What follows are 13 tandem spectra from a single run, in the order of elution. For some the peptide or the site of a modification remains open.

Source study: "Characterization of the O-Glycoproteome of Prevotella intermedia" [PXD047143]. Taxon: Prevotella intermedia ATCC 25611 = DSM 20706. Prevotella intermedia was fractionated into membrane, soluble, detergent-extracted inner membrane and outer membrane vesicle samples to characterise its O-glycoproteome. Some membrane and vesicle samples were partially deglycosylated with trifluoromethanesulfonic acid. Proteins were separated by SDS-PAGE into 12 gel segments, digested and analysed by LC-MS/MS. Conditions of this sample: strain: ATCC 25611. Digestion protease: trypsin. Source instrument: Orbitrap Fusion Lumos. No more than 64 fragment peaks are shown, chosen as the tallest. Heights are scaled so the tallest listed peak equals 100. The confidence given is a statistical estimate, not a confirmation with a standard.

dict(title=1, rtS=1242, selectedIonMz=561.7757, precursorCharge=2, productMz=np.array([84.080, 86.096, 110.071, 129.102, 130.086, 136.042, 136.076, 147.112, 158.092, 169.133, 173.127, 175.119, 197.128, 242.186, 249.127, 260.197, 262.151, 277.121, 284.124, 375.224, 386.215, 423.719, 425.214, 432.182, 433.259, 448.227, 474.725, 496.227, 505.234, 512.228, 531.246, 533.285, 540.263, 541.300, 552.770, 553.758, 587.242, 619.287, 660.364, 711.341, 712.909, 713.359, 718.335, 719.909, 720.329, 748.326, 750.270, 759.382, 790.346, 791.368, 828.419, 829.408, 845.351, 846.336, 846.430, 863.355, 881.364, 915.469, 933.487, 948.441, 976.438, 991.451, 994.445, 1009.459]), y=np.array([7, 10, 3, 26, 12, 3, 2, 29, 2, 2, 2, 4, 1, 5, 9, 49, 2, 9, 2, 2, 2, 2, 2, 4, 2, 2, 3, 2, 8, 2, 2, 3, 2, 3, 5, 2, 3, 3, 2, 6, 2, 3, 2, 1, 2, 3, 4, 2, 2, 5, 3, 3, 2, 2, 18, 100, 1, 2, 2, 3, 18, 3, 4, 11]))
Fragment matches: 147.112: y1, 260.197: y2, 375.224: y3, 660.364: y5, 846.430: y7, 423.719: y7^2, 1009.459: y8, 505.234: y8^2, 277.121: b2, 619.287: b5, 748.326: b6, 863.355: b7, 432.182: b7^2, 976.438: b8, 129.102: y1-18, 130.086: y1-17, 242.186: y2-18, 828.419: y7-18, 829.408: y7-17, 991.451: y8-18, 496.227: y8-18^2, 845.351: b7-18, 846.336: b7-17, 249.127: a2, 720.329: a6, 948.441: a8, 552.770: parent-18^2, 84.080: immonium K-17, 86.096: immonium L/I
Top hit: LM(diox)GEREDLK (0.90)
Chemical formula: C45H79N13O18S | Mass error: -1.6 ppm | Bond coverage: 7 of 8

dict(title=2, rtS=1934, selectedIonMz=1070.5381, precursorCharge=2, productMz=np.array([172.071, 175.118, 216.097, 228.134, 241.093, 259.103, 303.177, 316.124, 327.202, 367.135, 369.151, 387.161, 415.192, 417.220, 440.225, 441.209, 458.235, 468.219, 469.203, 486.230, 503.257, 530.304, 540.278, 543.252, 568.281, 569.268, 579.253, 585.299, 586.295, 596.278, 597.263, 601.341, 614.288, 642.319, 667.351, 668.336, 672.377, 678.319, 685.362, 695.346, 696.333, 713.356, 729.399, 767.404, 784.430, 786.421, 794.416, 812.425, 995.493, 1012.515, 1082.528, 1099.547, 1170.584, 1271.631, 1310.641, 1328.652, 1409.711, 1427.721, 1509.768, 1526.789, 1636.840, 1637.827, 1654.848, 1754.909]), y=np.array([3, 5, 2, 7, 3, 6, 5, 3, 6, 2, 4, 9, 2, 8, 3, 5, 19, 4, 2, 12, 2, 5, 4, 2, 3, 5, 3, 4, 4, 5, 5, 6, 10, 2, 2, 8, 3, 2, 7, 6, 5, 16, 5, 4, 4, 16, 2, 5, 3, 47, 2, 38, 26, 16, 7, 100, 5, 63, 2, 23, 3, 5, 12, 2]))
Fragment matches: 175.118: y1, 1526.789: y12, 228.134: b2, 678.319: y5-18, 1509.768: y12-17, 1637.827: y13-18, 1427.721: b12-17
Top hit: NLQEELQKKSVM(ox)LELLR and an iron(III) ion in place of three protons (+52.911 Da), position not fixed by the fragments (0.30)

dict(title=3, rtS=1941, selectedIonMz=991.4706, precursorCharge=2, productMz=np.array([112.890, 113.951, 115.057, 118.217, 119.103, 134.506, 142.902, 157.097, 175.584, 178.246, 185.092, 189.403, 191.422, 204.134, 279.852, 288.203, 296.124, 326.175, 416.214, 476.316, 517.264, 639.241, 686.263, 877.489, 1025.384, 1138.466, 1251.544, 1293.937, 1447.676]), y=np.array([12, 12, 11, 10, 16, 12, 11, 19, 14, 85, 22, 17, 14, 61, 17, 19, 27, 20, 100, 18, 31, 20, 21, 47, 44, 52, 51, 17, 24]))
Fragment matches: 204.134: y2, 416.214: y4, 517.264: y5, 185.092: b2, 686.263: b6, 1025.384: b9, 1138.466: b10, 1251.544: b11, 296.124: b3-18, 1447.676: b13-18, 157.097: a2
Top hit: (+26)-ASEENEHSDIIITTPDGK (0.35)

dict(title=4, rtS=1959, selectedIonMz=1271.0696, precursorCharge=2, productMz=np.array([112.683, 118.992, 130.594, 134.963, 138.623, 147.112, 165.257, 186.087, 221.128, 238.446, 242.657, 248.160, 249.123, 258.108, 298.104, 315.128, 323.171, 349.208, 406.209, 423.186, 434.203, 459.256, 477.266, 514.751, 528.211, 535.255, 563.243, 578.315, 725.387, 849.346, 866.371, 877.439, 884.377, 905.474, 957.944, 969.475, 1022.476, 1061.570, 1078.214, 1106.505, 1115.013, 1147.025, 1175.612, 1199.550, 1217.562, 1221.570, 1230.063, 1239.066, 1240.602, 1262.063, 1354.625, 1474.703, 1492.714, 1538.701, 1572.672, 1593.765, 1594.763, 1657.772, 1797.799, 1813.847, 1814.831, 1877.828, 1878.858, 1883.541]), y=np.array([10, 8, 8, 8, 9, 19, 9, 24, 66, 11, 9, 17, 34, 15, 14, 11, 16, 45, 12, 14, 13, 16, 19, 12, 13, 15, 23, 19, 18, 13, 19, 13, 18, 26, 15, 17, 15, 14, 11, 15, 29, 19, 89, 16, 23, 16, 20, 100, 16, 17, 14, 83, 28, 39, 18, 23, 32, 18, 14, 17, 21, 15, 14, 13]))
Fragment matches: 147.112: y1, 248.160: y2, 349.208: y3, 477.266: y4, 578.315: y5, 725.387: y6, 969.475: y8, 1354.625: y11, 1657.772: y13, 1877.828: y15, 1147.025: y19^2, 249.123: b2, 434.203: b4, 563.243: b5, 884.377: b8, 1572.672: b13, 459.256: y4-18, 905.474: y8-64, 1061.570: y9-64, 1175.612: y10-64, 1492.714: y12-64, 1538.701: y12-18, 1593.765: y13-64, 1813.847: y15-64, 1115.013: y19-64^2, 866.371: b8-18, 221.128: a2, 406.209: a4, 1239.066: parent-64^2, 1262.063: parent-18^2, 315.128: int(GQE), 423.186: int(TGYT), 1594.763: y13-64 isotope
Top hit: TFGQETGYTW(ox)DNRPM(ox)FTQTTK (0.70)

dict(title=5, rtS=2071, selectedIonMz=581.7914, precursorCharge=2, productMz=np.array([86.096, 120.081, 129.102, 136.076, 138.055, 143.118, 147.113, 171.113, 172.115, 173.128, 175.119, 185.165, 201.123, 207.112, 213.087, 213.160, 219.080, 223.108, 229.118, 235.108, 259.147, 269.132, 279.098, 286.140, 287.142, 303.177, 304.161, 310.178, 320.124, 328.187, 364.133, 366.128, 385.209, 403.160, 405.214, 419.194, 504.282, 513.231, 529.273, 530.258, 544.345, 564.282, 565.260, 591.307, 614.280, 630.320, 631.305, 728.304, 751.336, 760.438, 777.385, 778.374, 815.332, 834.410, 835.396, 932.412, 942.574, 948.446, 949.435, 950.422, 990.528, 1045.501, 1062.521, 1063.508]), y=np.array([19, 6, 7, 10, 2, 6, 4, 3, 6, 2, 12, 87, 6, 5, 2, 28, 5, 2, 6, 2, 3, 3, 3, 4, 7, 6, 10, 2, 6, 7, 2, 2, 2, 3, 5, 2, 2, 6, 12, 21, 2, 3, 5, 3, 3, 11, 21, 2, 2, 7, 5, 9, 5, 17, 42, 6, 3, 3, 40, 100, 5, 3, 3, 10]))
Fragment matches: 175.119: y1, 304.161: y2, 530.258: y4, 631.305: y5, 778.374: y6, 835.396: y7, 950.422: y8, 1063.508: y9, 213.160: b2, 328.187: b3, 385.209: b4, 513.231: y4-17, 614.280: y5-17, 932.412: y8-18, 1045.501: y9-18, 310.178: b3-18, 185.165: a2, 201.123: int(LD-28), 229.118: int(LD), 286.140: int(LDG), 320.124: int(DGF), 86.096: immonium L/I, 120.081: immonium F
Top hit: VLDGFTPEQ(deam)R (0.95)
Chemical formula: C51H79N13O18 | Mass error: +1.4 ppm | Bond coverage: 8 of 9

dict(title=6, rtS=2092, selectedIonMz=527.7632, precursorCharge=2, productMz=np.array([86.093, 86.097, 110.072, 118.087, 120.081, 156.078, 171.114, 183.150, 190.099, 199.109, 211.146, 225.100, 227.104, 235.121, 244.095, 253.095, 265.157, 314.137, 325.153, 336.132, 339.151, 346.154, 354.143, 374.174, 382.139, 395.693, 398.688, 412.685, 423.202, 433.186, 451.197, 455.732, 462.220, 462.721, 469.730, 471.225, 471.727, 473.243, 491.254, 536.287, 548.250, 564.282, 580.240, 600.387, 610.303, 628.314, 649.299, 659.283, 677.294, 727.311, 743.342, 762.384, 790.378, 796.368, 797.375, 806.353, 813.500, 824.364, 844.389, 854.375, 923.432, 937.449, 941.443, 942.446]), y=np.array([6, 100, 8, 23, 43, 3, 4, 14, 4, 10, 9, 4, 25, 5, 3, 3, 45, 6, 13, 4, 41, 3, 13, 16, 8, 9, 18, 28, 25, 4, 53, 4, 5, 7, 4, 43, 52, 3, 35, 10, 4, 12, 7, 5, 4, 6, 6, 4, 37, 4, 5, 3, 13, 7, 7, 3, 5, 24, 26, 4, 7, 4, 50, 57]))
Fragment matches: 118.087: y1, 265.157: y2, 491.254: y4, 628.314: y5, 743.342: y6, 844.389: y7, 941.443: y8, 471.225: y8^2, 211.146: b2, 564.282: b5, 790.378: b7, 395.693: b7^2, 937.449: b8, 473.243: y4-18, 610.303: y5-18, 923.432: y8-18, 462.220: y8-18^2, 183.150: a2, 536.287: a5, 762.384: a7, 171.114: int(PT-28), 199.109: int(PT), 225.100: int(DH-28), 227.104: int(PE), 235.121: int(HP), 253.095: int(DH), 314.137: int(PTD), 336.132: int(TDH-18), 354.143: int(TDH), 374.174: int(PEF), 451.197: int(PTDH), 548.250: int(PTDHP), 677.294: int(PTDHPE), 86.097: immonium L/I, 110.072: immonium H, 120.081: immonium F, 942.446: y8 isotope
Top hit: IPTDHPEFV (0.99)
Chemical formula: C49H71N11O15 | Mass error: -1.2 ppm | Bond coverage: 7 of 8 | Protein's organism: Prevotella intermedia

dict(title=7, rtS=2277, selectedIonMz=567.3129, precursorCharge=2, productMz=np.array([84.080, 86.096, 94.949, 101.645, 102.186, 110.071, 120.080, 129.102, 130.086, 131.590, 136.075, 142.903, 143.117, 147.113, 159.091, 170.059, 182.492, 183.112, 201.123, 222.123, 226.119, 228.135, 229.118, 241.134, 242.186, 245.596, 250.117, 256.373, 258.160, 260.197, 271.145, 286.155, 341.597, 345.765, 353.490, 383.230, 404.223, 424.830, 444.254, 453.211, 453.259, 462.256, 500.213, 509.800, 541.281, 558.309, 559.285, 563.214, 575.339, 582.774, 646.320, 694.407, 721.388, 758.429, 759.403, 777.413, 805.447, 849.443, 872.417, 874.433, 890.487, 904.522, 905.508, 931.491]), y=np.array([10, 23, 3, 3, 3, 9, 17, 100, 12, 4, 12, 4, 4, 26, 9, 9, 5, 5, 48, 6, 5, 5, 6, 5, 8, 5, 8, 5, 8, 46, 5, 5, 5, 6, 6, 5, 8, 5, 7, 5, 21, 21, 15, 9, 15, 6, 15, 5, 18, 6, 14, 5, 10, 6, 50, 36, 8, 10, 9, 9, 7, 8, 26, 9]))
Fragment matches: 147.113: y1, 260.197: y2, 462.256: y4, 575.339: y5, 777.413: y6, 905.508: y7, 453.259: y7^2, 509.800: y8^2, 229.118: b2, 559.285: b4, 759.403: b6, 874.433: b7, 129.102: y1-18, 130.086: y1-17, 242.186: y2-18, 444.254: y7-18^2, 541.281: b4-18, 271.145: b4-18^2, 201.123: a2, 558.309: parent-18^2, 84.080: immonium K-17, 86.096: immonium L/I, 159.091: immonium W
Top hit: DIKW(ox)LSDLK (0.90)
Chemical formula: C52H84N12O16 | Mass error: -1.4 ppm | Bond coverage: 8 of 8

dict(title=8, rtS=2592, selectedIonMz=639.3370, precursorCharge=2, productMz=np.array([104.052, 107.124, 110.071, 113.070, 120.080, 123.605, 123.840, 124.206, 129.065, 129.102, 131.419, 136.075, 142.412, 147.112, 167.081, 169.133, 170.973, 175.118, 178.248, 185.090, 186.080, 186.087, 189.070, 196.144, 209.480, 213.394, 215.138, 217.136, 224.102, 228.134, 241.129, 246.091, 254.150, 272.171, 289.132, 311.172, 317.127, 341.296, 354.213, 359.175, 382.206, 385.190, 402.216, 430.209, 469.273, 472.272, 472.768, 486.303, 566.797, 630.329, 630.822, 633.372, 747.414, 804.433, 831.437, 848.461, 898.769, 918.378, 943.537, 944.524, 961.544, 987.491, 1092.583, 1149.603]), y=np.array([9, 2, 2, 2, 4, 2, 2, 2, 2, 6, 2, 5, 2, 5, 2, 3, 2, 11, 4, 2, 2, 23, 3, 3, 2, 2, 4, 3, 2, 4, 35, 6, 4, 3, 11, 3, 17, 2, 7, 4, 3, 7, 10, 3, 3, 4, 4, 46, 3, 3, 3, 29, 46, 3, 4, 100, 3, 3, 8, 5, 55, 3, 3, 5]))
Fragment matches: 175.118: y1, 486.303: y4, 633.372: y5, 747.414: y6, 848.461: y7, 961.544: y8, 1092.583: y9, 1149.603: y10, 129.065: b2, 186.087: b3, 317.127: b4, 430.209: b5, 469.273: y4-17, 831.437: y7-17, 943.537: y8-18, 944.524: y8-17, 472.272: y8-18^2, 566.797: y10-17^2, 289.132: a4, 402.216: a5, 630.329: parent-18^2, 630.822: parent-17^2, 189.070: int(GM), 215.138: int(LT), 246.091: int(GGM), 359.175: int(GGML), 104.052: immonium M, 120.080: immonium F
Top hit: AGGMLTNFPTIR (0.99)
Chemical formula: C56H92N16O16S | Mass error: -0.3 ppm | Bond coverage: 8 of 11 | Protein's organism: Prevotella intermedia

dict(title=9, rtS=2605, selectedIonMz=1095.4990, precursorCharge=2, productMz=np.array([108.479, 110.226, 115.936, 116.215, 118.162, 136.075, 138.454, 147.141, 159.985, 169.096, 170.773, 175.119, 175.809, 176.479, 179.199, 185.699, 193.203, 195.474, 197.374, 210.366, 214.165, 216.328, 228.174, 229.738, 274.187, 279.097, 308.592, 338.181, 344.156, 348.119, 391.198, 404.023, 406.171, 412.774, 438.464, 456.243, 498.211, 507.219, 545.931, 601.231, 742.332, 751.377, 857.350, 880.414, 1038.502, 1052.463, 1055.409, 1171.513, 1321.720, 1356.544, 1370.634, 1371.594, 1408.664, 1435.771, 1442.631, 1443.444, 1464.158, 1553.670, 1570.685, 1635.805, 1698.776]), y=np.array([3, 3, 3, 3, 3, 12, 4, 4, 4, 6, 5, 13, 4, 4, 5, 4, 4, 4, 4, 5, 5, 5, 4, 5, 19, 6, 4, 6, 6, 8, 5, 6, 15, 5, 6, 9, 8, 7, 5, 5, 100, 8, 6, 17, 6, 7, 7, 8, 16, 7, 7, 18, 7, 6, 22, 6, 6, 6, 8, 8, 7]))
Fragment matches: 175.119: y1, 338.181: y2, 498.211: y3, 742.332: y5, 857.350: y6, 1171.513: y9, 1371.594: y11, 1442.631: y12, 1570.685: y13, 1553.670: y13-17, 344.156: int(TQN), 406.171: int(QNY), 507.219: int(TQNY), 136.075: immonium Y
Top hit: ITQNYQAGE(me)SLNDPFC(cam)YR (0.85)
Chemical formula: C95H140N26O32S | Mass error: -0.6 ppm | Bond coverage: 9 of 17

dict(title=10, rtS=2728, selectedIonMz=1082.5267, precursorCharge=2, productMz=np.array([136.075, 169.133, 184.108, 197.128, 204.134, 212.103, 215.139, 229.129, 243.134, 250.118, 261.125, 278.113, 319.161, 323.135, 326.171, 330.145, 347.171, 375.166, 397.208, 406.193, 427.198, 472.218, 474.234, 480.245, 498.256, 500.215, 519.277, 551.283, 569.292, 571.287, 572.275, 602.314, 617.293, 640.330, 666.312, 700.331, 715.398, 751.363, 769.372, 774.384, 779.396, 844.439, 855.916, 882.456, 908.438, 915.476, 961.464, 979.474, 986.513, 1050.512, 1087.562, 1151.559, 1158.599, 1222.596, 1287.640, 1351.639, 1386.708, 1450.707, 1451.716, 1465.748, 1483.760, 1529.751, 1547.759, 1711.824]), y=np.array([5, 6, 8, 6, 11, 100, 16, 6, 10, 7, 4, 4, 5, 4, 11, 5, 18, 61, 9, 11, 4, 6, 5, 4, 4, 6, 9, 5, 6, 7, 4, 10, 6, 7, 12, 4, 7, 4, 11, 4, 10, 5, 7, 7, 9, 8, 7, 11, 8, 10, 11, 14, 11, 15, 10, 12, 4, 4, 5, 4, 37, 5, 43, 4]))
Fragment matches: 204.134: y2, 319.161: y3, 406.193: y4, 519.277: y5, 666.312: y6, 779.396: y7, 908.438: y8, 979.474: y9, 1050.512: y10, 1151.559: y11, 1222.596: y12, 1351.639: y13, 1450.707: y14, 1547.759: y15, 774.384: y15^2, 855.916: y16^2, 961.464: y18^2, 243.134: b2, 617.293: b5, 602.314: y6-64, 715.398: y7-64, 844.439: y8-64, 915.476: y9-64, 986.513: y10-64, 1087.562: y11-64, 1158.599: y12-64, 1287.640: y13-64, 1386.708: y14-64, 1483.760: y15-64, 1529.751: y15-18, 215.139: a2, 326.171: int(PVE), 375.166: int(PNY), 397.208: int(PVEA), 472.218: int(PNYP), 474.234: int(NYPV), 498.256: int(PVEAT), 569.292: int(PVEATA), 571.287: int(PNYPV), 700.331: int(PNYPVE), 136.075: immonium Y, 1451.716: y14 isotope
Top hit: VE(me)PNYPVEATAAEIM(ox)LSDGK (0.90)
Chemical formula: C94H150N22O34S | Mass error: -0.8 ppm | Bond coverage: 16 of 19

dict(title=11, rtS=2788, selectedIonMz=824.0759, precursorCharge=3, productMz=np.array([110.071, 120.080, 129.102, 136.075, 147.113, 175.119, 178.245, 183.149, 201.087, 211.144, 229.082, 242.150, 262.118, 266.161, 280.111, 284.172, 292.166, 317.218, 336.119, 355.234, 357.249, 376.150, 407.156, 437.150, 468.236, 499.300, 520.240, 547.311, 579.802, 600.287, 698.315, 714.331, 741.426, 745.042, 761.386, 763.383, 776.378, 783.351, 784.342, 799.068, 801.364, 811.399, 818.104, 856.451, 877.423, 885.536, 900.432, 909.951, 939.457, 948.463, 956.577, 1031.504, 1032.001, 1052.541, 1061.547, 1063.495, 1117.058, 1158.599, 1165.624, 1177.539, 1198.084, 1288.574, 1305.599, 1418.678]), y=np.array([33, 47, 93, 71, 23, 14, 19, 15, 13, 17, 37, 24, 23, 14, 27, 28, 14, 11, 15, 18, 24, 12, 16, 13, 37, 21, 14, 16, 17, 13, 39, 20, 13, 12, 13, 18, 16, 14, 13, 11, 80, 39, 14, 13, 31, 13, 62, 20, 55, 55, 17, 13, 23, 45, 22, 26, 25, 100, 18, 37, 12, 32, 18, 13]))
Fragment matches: 147.113: y1, 284.172: y2, 600.287: y4, 714.331: y5, 801.364: y6, 900.432: y7, 1063.495: y8, 1177.539: y9, 1305.599: y10, 1418.678: y11, 292.166: b2, 698.315: b6, 811.399: b7, 939.457: b8, 1052.541: b9, 1165.624: b10, 129.102: y1-18, 266.161: y2-18, 468.236: y3-18, 783.351: y6-18, 784.342: y6-17, 1288.574: y10-17, 242.150: int(LQ), 336.119: int(GDY), 355.234: int(LQL), 407.156: int(GDYA), 110.071: immonium H, 136.075: immonium Y
Top hit: YKGDYALQLLQNYVSNNW(ox)HK (0.75)

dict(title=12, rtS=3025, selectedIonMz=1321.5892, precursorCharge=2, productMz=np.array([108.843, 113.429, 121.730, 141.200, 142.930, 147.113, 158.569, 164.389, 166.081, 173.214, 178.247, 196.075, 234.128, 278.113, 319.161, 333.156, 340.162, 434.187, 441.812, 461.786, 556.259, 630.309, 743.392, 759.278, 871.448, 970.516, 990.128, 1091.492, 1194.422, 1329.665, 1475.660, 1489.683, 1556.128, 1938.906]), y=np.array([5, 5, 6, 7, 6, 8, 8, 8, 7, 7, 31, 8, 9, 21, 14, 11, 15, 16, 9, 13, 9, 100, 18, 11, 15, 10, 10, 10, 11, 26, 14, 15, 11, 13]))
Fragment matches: 147.113: y1, 319.161: y3, 434.187: y4, 630.309: y6, 743.392: y7, 871.448: y8, 970.516: y9, 1329.665: y12, 1489.683: y13, 278.113: b3, 340.162: int(QPN)
Top hit: GYGMQPNQFEC(cam)PDFVQLPVDGDK via the M+1 peak (0.90)
Chemical formula: C116H169N29O38S2 | Bond coverage: 10 of 22

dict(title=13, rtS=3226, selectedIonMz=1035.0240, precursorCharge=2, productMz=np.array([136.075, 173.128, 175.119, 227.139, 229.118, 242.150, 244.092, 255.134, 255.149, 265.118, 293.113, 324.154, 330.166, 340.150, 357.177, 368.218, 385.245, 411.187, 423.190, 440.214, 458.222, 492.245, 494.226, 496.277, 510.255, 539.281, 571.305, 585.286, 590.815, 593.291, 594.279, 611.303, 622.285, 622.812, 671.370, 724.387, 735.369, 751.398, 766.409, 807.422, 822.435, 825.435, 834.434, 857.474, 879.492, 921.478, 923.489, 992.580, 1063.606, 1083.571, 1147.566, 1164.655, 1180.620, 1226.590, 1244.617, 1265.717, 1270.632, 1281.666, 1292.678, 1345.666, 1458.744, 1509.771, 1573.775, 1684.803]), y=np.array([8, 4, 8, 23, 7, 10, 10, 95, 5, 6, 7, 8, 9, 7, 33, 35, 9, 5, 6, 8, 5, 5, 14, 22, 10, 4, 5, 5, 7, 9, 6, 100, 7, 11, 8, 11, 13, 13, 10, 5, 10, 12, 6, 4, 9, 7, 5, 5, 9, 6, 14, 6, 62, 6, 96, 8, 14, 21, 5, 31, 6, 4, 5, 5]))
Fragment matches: 423.190: y3, 494.226: y4, 622.285: y5, 735.369: y6, 834.434: y7, 921.478: y8, 1147.566: y10, 1244.617: y11, 622.812: y11^2, 1345.666: y12, 1458.744: y13, 1573.775: y14, 255.134: b2, 368.218: b3, 496.277: b4, 611.303: b5, 724.387: b6, 825.435: b7, 671.370: y6-64, 857.474: y8-64, 1083.571: y10-64, 1180.620: y11-64, 590.815: y11-64^2, 1281.666: y12-64, 1509.771: y14-64, 1684.803: y15-17, 593.291: b5-18, 594.279: b5-17, 807.422: b7-18, 227.139: a2, 229.118: int(DI), 242.150: int(LQ), 244.092: int(QD), 324.154: int(PPE), 330.166: int(DIT), 357.177: int(LQD), 411.187: int(PPES), 458.222: int(QDIT), 510.255: int(PPESV)
Top hit: (+26)-VELQDITPPESVLQAM(ox)EK (0.85)
Mass error: -3.1 ppm | Bond coverage: 13 of 17